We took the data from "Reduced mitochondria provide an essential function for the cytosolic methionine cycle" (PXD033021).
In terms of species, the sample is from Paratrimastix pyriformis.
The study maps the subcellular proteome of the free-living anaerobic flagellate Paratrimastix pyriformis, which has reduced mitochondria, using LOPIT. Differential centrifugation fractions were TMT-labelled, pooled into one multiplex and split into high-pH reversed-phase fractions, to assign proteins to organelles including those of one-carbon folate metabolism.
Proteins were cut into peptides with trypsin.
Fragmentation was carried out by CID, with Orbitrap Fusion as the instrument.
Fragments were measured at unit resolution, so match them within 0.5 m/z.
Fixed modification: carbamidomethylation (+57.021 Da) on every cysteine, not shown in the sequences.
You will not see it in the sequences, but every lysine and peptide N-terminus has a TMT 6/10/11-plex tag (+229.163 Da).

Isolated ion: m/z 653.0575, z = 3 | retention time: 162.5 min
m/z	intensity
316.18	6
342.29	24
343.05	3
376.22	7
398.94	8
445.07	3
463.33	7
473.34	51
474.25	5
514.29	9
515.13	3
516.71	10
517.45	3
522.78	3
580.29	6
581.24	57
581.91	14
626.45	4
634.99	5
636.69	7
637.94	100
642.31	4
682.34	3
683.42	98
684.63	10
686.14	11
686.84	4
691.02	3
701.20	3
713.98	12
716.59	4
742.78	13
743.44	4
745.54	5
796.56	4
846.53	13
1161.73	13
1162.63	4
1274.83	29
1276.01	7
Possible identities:
1) VLAGFEWELPLPK - 99%
Monoisotopic mass: 1956.1490 Da; Matched intensity: 80%; Cleavages seen: 6 of 12; Termini: one end was not made by the enzyme; Residues the ladder does not order: V1-E6, P10-L11
Labelled peaks:
316.18	6	none
342.29	24	y4(2+)
343.05	3	none
376.22	7	y1
398.94	8	y5(2+)
445.07	3	none
463.33	7	y6(2+)
473.34	51	y2
474.25	5	y2 isotope
514.29	9	none
515.13	3	none
516.71	10	b7(2+)
517.45	3	none
522.78	3	none
580.29	6	none
581.24	57	b8(2+)
581.91	14	none
626.45	4	none
634.99	5	none
636.69	7	none
637.94	100	b9(2+)
642.31	4	none
682.34	3	none
683.42	98	y4
684.63	10	none
686.14	11	none
686.84	4	none
691.02	3	none
701.20	3	none
713.98	12	y10-H2O(2+)
716.59	4	none
742.78	13	b11(2+)
743.44	4	none
745.54	5	none
796.56	4	y5
846.53	13	b6
1161.73	13	b8
1162.63	4	b8 isotope
1274.83	29	b9
1276.01	7	b9 isotope